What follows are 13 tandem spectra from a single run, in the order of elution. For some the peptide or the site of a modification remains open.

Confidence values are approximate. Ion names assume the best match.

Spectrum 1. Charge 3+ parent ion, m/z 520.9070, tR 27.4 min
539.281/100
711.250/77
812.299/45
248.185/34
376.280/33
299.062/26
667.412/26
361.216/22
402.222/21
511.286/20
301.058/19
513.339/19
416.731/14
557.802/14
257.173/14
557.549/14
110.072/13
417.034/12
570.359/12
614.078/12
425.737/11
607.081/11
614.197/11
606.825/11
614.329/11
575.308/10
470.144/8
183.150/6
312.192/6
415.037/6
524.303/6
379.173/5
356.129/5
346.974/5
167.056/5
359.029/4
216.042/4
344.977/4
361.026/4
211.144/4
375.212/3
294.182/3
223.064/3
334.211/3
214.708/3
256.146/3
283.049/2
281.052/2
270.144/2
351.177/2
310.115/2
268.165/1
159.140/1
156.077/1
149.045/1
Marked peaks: imm H = 110.072, internal PL-CO = 183.150, internal PL = 211.144, imm Y(ph) = 216.042, b3(2+) = 270.144, internal PLT-H2O = 294.182, internal PLT = 312.192, y6(2+) = 356.129, b5(2+) = 375.212, internal PGSH = 379.173, b2 = 402.222, b6-H2O(2+) = 416.731, b6(2+) = 425.737, y3 = 470.144, a3 = 511.286, b3 = 539.281, y5 = 614.197, y6 = 711.250, y7 = 812.299
Interpretation: [TMT6plex]-GDHPLTPGSHY[Phospho]A (98%)

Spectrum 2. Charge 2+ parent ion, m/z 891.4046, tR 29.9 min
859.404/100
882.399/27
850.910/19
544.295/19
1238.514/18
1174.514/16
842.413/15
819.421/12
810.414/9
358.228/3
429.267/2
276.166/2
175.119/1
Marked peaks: y1 = 175.119, y2 = 276.166, b1 = 358.228, b2 = 429.267, b3 = 544.295, precursor-H3PO4(2+) = 842.413, precursor-CH4SO(2+) = 859.404, precursor-H2O(2+) = 882.399, y10-CH4SO = 1174.514, y10 = 1238.514
Interpretation: [TMT6plex]-QADSEM[Oxidation]TGY[Phospho]VVTR (85%)

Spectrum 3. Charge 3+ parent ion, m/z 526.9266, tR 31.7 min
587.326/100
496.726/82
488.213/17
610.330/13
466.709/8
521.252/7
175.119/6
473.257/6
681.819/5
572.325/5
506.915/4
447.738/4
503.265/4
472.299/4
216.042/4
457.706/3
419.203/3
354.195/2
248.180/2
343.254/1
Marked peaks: y1 = 175.119, imm Y(ph) = 216.042, b1 = 343.254, internal DFR = 419.203, b2 = 472.299, y6-NH3(2+) = 488.213, y6(2+) = 496.726, b6(2+) = 503.265, precursor-NH3(3+) = 521.252, b3 = 587.326
Interpretation: [TMT6plex]-LEDFRDY[Phospho]RR (98%)

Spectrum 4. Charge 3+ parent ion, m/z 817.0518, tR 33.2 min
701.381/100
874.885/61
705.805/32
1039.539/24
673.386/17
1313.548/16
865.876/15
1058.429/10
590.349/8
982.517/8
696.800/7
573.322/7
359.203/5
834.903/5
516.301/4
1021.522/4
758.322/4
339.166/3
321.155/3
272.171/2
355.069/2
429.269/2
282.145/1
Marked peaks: y2 = 272.171, internal PPS = 282.145, internal PPSG = 339.166, y3 = 359.203, b3 = 429.269, b4 = 516.301, b5 = 573.322, a6 = 673.386, y13-H2O(2+) = 696.800, b6 = 701.381, y13(2+) = 705.805, y6 = 758.322, y17-H2O(2+) = 865.876, y17(2+) = 874.885, b9 = 982.517, b10-H2O = 1021.522, b10 = 1039.539, y9 = 1058.429, y12 = 1313.548
Interpretation: [TMT6plex]-AGASGQPPSGPPGTGNEY[Phospho]GVSPR (99%)

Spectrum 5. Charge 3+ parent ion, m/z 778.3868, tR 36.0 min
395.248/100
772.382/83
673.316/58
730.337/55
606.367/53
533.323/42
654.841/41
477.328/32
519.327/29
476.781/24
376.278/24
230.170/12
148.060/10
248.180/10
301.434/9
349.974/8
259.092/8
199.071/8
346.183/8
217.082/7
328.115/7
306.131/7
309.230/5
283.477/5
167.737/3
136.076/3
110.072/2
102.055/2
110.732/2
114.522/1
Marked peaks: imm E = 102.055, imm Y = 136.076, tag ion = 230.170, y1 = 376.278, b3(2+) = 395.248, b4(2+) = 476.781, y2 = 477.328, b5(2+) = 533.323, y3 = 606.367, b6(2+) = 654.841, precursor-H2O(3+) = 772.382
Interpretation: [TMT6plex]-K[TMT6plex]SDYLY[Phospho]SC[Carbamidomethyl]GDETK[TMT6plex] (98%)

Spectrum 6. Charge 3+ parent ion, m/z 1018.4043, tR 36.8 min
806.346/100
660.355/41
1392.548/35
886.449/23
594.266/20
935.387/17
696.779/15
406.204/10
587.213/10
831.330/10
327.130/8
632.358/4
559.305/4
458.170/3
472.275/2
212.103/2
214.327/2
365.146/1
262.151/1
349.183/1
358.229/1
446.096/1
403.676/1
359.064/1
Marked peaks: internal PN = 212.103, y2 = 262.151, internal PND = 327.130, y3 = 349.183, b1 = 358.229, internal DY[Phospho] = 359.064, y8(2+) = 403.676, y4 = 406.204, internal SDY[Phospho] = 446.096, internal PNDM = 458.170, b2 = 472.275, b3 = 559.305, internal PNDME = 587.213, y6 = 594.266, a4 = 632.358, b4 = 660.355, y13(2+) = 696.779, y8 = 806.346, b6 = 886.449, y9 = 935.387, y13 = 1392.548
Interpretation: [TMT6plex]-QNSTPESDY[Phospho]DNTPNDMEPDGMGSSR (60%); alternatively [TMT6plex]-QNSTPESDYDNT[Phospho]PNDMEPDGMGSSR (25%); alternatively [TMT6plex]-QNSTPES[Phospho]DYDNTPNDMEPDGMGSSR (15%)

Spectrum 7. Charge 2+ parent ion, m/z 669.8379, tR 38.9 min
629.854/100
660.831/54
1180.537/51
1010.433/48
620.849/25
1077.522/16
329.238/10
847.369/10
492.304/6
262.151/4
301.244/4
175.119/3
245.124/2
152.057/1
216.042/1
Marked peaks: y1 = 175.119, imm Y(ph) = 216.042, y2-NH3 = 245.124, y2 = 262.151, a1 = 301.244, b1 = 329.238, b2 = 492.304, precursor-H3PO4(2+) = 620.849, precursor-H2O(2+) = 660.831, y6 = 847.369, y7 = 1010.433, b6 = 1077.522
Interpretation: [TMT6plex]-VYTY[Phospho]IQSR (98%)

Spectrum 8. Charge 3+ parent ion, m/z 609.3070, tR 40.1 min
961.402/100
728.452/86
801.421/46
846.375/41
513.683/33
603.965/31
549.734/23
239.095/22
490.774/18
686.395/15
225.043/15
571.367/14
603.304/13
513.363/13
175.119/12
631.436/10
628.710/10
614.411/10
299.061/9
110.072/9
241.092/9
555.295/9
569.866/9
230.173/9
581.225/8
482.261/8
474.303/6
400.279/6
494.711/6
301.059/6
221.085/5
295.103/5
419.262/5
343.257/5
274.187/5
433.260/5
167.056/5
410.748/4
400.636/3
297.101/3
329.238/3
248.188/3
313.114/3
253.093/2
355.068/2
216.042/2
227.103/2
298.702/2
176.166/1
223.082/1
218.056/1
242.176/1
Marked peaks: imm H = 110.072, y1 = 175.119, imm Y(ph) = 216.042, tag ion = 230.173, internal HD = 253.093, y2 = 274.187, b1 = 343.257, b2 = 400.279, b6(2+) = 433.260, y4 = 474.303, b7-NH3(2+) = 482.261, b7(2+) = 490.774, b3 = 513.363, y8(2+) = 549.734, b8(2+) = 555.295, precursor-H2O(3+) = 603.304, b4 = 614.411, b5 = 728.452, y6 = 846.375, y7 = 961.402
Interpretation: [TMT6plex]-IGITNHDEY[Phospho]SLVR (99%)

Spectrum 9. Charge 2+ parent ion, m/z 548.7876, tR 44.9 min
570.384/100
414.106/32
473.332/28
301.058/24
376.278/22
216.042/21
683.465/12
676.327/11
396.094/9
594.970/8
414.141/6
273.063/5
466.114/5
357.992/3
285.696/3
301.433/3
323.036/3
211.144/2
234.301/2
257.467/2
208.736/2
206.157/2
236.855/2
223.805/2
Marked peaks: internal LP = 211.144, imm Y(ph) = 216.042, internal GY[Phospho]-CO = 273.063, internal GY[Phospho] = 301.058, y1 = 376.278, b3-H2O = 396.094, b3 = 414.106, internal GY[Phospho]L = 414.141, y2 = 473.332, y3 = 570.384, y4 = 683.465
Interpretation: [Acetyl]-AGY[Phospho]LPPK[TMT6plex] (98%)

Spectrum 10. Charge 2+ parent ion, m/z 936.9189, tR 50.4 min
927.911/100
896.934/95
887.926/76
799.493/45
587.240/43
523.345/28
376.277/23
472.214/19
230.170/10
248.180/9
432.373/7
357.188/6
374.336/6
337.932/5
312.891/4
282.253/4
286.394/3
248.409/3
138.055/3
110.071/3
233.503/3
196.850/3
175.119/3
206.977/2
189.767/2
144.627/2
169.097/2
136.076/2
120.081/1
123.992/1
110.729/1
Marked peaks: imm F = 120.081, imm Y = 136.076, tag ion = 230.170, b3 = 357.188, y1 = 376.277, b4 = 472.214, y2 = 523.345, b5 = 587.240, y4 = 799.493, precursor-H3PO4(2+) = 887.926, precursor-H2O(2+) = 927.911
Interpretation: [Acetyl]-GTRDDEY[Phospho]DYLFK[TMT6plex] (90%); alternatively [Acetyl]-GTRDDEYDY[Phospho]LFK[TMT6plex] (5%)

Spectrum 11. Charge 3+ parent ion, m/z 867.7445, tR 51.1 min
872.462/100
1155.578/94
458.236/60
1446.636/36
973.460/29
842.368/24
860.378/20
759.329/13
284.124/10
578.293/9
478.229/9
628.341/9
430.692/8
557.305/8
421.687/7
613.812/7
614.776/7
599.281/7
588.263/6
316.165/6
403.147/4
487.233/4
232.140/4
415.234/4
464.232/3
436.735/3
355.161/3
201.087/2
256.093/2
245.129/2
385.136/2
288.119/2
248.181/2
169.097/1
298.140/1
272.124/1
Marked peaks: internal AP = 169.097, internal AE = 201.087, y2 = 232.140, internal PF = 245.129, internal AEA = 272.124, internal PAD = 284.124, internal SAE = 288.119, internal EAP = 298.140, internal PFA = 316.165, internal APAD = 355.161, internal DSAE = 403.147, internal PFAV = 415.234, y8(2+) = 436.735, y4 = 458.236, y5 = 557.305, y11(2+) = 578.293, internal PADPFA = 599.281, y12(2+) = 613.812, y6 = 628.341, b4 = 759.329, b5-H2O = 842.368, b5 = 860.378, y8 = 872.462, b6 = 973.460, y11 = 1155.578, b11 = 1446.636
Interpretation: [TMT6plex]-SAY[Phospho]QTIDSAEAPADPFAVPEGR (90%)

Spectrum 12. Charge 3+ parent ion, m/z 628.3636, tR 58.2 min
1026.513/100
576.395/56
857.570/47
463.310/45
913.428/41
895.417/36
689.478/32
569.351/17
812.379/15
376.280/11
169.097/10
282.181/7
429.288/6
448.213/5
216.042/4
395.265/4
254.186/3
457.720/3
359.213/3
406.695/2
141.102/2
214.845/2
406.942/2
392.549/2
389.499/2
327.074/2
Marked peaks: internal PA-CO = 141.102, internal PA = 169.097, imm Y(ph) = 216.042, internal LPA = 282.181, b1 = 359.213, y1 = 376.280, internal LPAI = 395.265, y6(2+) = 429.288, y2 = 463.310, b3 = 569.351, y3 = 576.395, y4 = 689.478, b4 = 812.379, y6 = 857.570, b5-H2O = 895.417, b5 = 913.428, b6 = 1026.513
Interpretation: [TMT6plex]-EPIY[Phospho]TLPAIISK[TMT6plex] (99%)

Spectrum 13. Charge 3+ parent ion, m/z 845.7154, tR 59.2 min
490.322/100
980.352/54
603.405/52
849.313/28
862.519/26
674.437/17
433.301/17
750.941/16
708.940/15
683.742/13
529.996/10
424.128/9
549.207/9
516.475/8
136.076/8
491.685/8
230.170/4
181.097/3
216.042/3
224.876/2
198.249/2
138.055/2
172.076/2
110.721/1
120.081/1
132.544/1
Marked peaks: imm F = 120.081, imm Y = 136.076, imm Y(ph) = 216.042, tag ion = 230.170, y2 = 433.301, b2 = 490.322, y4 = 603.405, y5 = 674.437, y7 = 862.519
Interpretation: [TMT6plex]-FLEDDT[Phospho]SDPTY[Phospho]TSALGGK[TMT6plex] (35%); alternatively [TMT6plex]-FLEDDTS[Phospho]DPTY[Phospho]TSALGGK[TMT6plex] (30%); alternatively [TMT6plex]-FLEDDTSDPT[Phospho]Y[Phospho]TSALGGK[TMT6plex] (5%); alternatively [TMT6plex]-FLEDDT[Phospho]S[Phospho]DPTYTSALGGK[TMT6plex] (5%)

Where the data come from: The sample is from Homo sapiens. The study asks how KRAS G12C mutant lung cancer cell lines adapt their signaling after short-term treatment with the covalent KRAS G12C inhibitor ARS-1620. Phosphotyrosine peptides from untreated and treated cell lines were enriched, TMT-multiplexed and profiled to compare signaling between epithelial and mesenchymal subtypes. Experimental condition: material: KRAS G12C lung cancer cell lines; genotype: KRAS G12C; extract: phosphotyrosine peptide enrichment (anti-pY-1000 and IMAC). The sample was digested using trypsin. The mass spectrometer was Q Exactive.